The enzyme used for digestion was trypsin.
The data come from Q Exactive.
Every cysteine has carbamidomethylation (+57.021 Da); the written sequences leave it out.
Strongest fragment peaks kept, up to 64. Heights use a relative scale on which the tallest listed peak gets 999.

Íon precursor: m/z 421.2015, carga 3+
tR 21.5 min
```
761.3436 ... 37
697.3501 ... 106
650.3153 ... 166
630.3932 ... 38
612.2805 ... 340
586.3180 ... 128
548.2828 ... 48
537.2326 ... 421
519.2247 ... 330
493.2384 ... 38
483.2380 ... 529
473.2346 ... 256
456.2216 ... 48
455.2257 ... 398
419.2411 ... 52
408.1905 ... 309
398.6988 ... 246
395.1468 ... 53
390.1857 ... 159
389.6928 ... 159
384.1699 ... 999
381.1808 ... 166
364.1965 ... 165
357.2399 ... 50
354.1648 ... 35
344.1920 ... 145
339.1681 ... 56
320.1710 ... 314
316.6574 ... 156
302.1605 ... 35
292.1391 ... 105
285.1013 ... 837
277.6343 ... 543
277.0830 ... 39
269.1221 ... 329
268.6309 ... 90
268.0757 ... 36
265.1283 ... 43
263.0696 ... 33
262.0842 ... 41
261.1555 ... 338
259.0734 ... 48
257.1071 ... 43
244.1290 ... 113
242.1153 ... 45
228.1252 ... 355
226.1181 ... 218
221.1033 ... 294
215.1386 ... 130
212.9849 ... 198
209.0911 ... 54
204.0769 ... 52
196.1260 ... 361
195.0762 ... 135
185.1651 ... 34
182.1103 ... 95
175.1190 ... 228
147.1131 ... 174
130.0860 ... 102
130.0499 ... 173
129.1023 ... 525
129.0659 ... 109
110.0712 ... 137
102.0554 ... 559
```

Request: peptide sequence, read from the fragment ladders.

Neutral mass 1260.583 Da (precursor m/z 421.2015, 3+).

y ions in order from the C-terminus, measured from water plus a proton (19.018):
y1 147.1131: +128.0953 = K
y2 261.1555: +114.0424 = N
y3 408.1905: +147.0350 = M(+15.99)
y4 537.2326: +129.0421 = E
y5 650.3153: +113.0827 = L/I
Intact peptide (MH+) less the final y ion: 611.27 = an unresolved gap

Reading from the N-terminal end, the b series starts at a proton (1.007):
b2 285.1013: +284.0940 = a gap consistent with H + M(+15.99)
b3 384.1699: +99.0686 = V
b4 483.2380: +99.0681 = V
b5 612.2805: +129.0425 = E

That gives <gap 284.0940>VVELEM(+15.99)NK; these steps do not settle the rest. L = Leu or Ile.

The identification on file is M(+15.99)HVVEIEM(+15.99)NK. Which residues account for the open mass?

284.0940 Da is M(+15.99)H, whose residues add up to 284.094.
Whole peptide: calculated 1260.584 Da, measured 1260.583.

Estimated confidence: 99%
Peak assignments:
ion	m/z
imm(E)	102.0554
imm(H)	110.0712
y(1)-H2O	129.1023
y(1)-NH3	130.0860
y(1)	147.1131
b(2)-CH4SO	221.1033
y(2)-NH3	244.1290
a(2)	257.1071
internal-EM(+15.99)-H2O	259.0734
y(2)	261.1555
internal-M(+15.99)N	262.0842
y(4) 2+	269.1221
internal-EM(+15.99)	277.0830
b(2)	285.1013
y(5)-H2O 2+	316.6574
b(3)-CH4SO	320.1710
y(3)-CH4SO	344.1920
y(6)-H2O 2+	381.1808
b(3)	384.1699
y(6) 2+	390.1857
y(3)	408.1905
b(4)-CH4SO	419.2411
y(4)-CH4SO	473.2346
b(4)	483.2380
y(4)-H2O	519.2247
y(4)	537.2326
b(5)-CH4SO	548.2828
y(5)-CH4SO	586.3180
b(5)	612.2805
y(5)	650.3153
y(6)-H2O	761.3436